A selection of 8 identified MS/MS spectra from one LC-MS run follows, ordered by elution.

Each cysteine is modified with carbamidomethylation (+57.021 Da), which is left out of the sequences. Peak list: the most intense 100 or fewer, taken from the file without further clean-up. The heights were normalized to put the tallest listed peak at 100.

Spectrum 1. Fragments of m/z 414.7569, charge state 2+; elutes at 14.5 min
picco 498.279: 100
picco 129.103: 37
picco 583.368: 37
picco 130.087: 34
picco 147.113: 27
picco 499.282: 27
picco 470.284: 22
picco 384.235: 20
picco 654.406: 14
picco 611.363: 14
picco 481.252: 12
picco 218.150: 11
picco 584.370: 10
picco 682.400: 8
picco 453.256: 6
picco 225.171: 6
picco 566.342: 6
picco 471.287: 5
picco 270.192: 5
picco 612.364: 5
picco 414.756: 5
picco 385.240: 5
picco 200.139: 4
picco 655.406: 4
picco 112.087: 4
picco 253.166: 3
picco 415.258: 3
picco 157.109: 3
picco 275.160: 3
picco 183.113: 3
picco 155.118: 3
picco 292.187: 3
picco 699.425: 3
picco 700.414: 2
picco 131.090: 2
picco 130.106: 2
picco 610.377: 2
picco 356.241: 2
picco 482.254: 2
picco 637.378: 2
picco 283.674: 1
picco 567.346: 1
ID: RLNNIAK (confident, 99%)
Ion assignments: 112.09 imm. R-17, 129.10 y1-18, 130.09 y1-17, 130.11 y1-18+i, 131.09 y1-17+i, 147.11 y1, 200.14 y2-18, 218.15 y2, 253.17 b2-17, 270.19 b2, 356.24 a3, 384.24 b3, 385.24 b3+i, 414.76 precursor^2, 415.26 precursor^2+i, 470.28 a4, 471.29 a4+i, 481.25 b4-17, 482.25 b4-17+i, 498.28 b4, 499.28 b4+i, 583.37 a5, 584.37 a5+i, 611.36 b5, 612.36 b5+i, 654.41 a6, 655.41 a6+i, 682.40 b6

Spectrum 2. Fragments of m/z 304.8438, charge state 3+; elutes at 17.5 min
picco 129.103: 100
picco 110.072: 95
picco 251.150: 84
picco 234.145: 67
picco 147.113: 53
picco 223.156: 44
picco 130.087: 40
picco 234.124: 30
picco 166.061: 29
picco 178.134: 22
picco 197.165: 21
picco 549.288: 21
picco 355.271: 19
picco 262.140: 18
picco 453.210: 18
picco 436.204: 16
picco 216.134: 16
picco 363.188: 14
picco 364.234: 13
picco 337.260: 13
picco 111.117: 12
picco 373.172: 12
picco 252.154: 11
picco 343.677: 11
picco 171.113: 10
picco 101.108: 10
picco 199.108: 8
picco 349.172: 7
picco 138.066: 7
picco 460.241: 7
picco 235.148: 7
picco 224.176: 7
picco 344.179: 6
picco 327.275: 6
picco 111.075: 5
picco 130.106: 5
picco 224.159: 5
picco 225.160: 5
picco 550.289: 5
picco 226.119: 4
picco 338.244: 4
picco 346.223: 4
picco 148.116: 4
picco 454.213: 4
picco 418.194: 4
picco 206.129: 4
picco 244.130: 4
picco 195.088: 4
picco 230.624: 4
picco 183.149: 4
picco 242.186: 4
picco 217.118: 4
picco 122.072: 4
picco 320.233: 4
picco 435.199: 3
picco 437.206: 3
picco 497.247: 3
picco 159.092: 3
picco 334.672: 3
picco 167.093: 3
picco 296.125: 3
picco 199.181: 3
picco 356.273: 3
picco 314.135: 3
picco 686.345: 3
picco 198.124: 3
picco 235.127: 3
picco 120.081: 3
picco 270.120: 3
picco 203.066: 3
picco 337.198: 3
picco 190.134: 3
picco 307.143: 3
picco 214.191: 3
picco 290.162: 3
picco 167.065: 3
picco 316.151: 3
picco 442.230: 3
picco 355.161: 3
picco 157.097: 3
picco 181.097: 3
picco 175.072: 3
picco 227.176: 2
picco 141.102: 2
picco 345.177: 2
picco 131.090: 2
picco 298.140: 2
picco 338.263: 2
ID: ILHLSDSK (confident, 99%)
Ion assignments: 101.11 imm. K, 110.07 imm. H, 111.08 imm. H+i, 129.10 y1-18, 130.09 y1-17, 130.11 y1-18+i, 131.09 y1-17+i, 147.11 y1, 148.12 y1+i, 199.18 a2, 216.13 y2-18, 217.12 y2-17, 227.18 b2, 234.15 y2, 235.15 y2+i, 298.14 internal-LSD-18, 316.15 internal-LSD, 334.67 y6-18^2, 343.68 y6^2, 344.18 y6^2+i, 346.22 b3-18, 349.17 y3, 364.23 b3, 418.19 y4-18, 436.20 y4, 437.21 y4+i, 453.21 internal-HLSD, 454.21 internal-HLSD+i, 549.29 y5, 550.29 y5+i, 686.35 y6

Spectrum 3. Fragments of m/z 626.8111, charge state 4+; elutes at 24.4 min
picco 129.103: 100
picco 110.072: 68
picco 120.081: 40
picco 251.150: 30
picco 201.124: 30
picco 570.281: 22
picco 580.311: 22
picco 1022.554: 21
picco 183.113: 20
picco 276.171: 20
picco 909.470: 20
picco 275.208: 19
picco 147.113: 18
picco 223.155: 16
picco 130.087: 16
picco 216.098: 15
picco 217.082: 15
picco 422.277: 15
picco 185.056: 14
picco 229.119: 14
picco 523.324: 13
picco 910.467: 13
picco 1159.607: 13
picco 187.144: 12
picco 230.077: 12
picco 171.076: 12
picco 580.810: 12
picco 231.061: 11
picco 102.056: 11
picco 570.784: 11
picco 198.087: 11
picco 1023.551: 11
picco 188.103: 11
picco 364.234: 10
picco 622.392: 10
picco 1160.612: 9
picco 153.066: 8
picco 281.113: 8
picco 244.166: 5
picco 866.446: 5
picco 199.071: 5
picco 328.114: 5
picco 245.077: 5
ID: LDDNTNTDETILHIDGDVTFKK (probable, 90%)
Ion assignments: 102.06 imm. E, 110.07 imm. H, 120.08 imm. F, 129.10 y1-18, 130.09 y1-17, 147.11 y1, 188.10 internal-NT-28, 198.09 internal-NT-18, 199.07 internal-TD-18, 201.12 a2, 216.10 internal-NT, 217.08 internal-TD, 223.16 internal-LH-28, 229.12 b2, 230.08 internal-DN, 231.06 internal-DD, 245.08 internal-DE, 251.15 internal-LH, 275.21 y2, 276.17 internal-FK, 364.23 internal-ILH, 422.28 y3, 523.32 y4, 580.31 y10^2, 580.81 y10^2+i, 622.39 y5, 909.47 y8, 910.47 y8+i, 1022.55 y9, 1023.55 y9+i, 1159.61 y10, 1160.61 y10+i

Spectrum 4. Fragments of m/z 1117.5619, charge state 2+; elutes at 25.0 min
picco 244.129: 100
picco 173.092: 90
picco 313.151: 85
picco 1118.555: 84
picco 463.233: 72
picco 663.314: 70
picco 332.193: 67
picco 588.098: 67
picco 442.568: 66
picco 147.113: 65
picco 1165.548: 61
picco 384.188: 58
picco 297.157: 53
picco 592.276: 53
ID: TAAASAGGVAAQLSSSQLAEMGQK (probable, 90%)
Ion assignments: 147.11 y1, 173.09 b2, 244.13 b3, 297.16 b4-18, 332.19 y3, 384.19 b5-18, 463.23 y4, 592.28 y5, 663.31 y6, 1165.55 y11

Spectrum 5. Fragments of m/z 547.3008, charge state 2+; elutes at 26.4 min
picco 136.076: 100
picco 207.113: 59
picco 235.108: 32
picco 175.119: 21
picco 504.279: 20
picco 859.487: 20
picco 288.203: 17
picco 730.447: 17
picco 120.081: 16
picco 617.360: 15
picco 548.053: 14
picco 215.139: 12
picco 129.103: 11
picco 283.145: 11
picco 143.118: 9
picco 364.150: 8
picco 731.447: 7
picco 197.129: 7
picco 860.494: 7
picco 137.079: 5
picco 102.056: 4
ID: AYELLSELR (confident, 99%)
Ion assignments: 102.06 imm. E, 136.08 imm. Y, 137.08 imm. Y+i, 175.12 y1, 207.11 a2, 235.11 b2, 288.20 y2, 364.15 b3, 504.28 y4, 617.36 y5, 730.45 y6, 731.45 y6+i, 859.49 y7, 860.49 y7+i

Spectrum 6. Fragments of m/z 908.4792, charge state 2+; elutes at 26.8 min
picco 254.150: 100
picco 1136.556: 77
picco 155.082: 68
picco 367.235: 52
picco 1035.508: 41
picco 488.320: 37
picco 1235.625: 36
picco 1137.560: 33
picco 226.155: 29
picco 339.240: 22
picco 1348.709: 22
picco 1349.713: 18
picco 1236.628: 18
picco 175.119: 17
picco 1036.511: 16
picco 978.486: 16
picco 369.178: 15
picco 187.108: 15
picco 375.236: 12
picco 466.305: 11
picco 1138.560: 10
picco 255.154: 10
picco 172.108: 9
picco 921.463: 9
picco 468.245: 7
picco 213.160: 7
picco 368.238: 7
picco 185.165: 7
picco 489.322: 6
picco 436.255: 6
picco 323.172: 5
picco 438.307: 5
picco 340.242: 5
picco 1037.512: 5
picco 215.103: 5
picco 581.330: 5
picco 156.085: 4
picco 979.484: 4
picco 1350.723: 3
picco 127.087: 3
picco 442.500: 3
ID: DVPGVLVTGGGSSSDISIR (confident, 99%)
Ion assignments: 127.09 internal-PG-28, 155.08 internal-PG, 156.09 internal-PG+i, 175.12 y1, 185.17 internal-VL-28, 187.11 a2, 213.16 internal-VL, 215.10 b2, 254.15 internal-VPG, 255.15 internal-VPG+i, 367.24 internal-PGVL, 368.24 internal-PGVL+i, 369.18 b4, 375.24 y3, 466.31 internal-PGVLV, 468.25 b5, 488.32 y4, 489.32 y4+i, 581.33 b6, 921.46 y9, 978.49 y10, 979.48 y10+i, 1035.51 y11, 1036.51 y11+i, 1037.51 y11+2i, 1136.56 y12, 1137.56 y12+i, 1138.56 y12+2i, 1235.63 y13, 1236.63 y13+i, 1348.71 y14, 1349.71 y14+i, 1350.72 y14+2i

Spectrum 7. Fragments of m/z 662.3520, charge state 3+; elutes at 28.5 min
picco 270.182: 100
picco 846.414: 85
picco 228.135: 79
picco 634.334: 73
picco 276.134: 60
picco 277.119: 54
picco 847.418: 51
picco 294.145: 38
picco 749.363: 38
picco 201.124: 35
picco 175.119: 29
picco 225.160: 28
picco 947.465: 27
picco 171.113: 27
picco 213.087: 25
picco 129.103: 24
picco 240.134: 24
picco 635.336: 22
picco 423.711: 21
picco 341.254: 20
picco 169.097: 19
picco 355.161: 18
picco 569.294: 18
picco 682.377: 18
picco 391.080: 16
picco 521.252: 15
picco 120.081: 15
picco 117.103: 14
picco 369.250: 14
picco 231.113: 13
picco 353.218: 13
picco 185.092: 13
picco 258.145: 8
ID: [Gln->pyro-Glu]-QKDTLIVSAVTPDLNMTR (confident, 99%)
Ion assignments: 175.12 y1, 240.13 b2, 258.15 internal-VSA, 355.16 b3, 423.71 y7^2, 521.25 y4, 569.29 b5, 634.33 y5, 635.34 y5+i, 682.38 b6, 749.36 y6, 846.41 y7, 847.42 y7+i, 947.47 y8

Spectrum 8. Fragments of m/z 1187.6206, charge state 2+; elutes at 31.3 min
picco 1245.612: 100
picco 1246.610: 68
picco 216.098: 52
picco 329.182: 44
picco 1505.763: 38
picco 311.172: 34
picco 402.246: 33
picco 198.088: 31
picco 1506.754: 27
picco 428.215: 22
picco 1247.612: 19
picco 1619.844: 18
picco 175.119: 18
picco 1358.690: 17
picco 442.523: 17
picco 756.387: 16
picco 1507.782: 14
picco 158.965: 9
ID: NTIIDQAIFLPINSETSDINR (probable, 90%)
Ion assignments: 175.12 y1, 198.09 b2-18, 216.10 b2, 311.17 b3-18, 329.18 b3, 402.25 y3, 428.22 internal-IDQA, 756.39 b7, 1245.61 y11, 1246.61 y11+i, 1247.61 y11+2i, 1358.69 y12, 1505.76 y13, 1506.75 y13+i

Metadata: The protein sample was treated with trypsin for digestion. Instrument used: Q Exactive.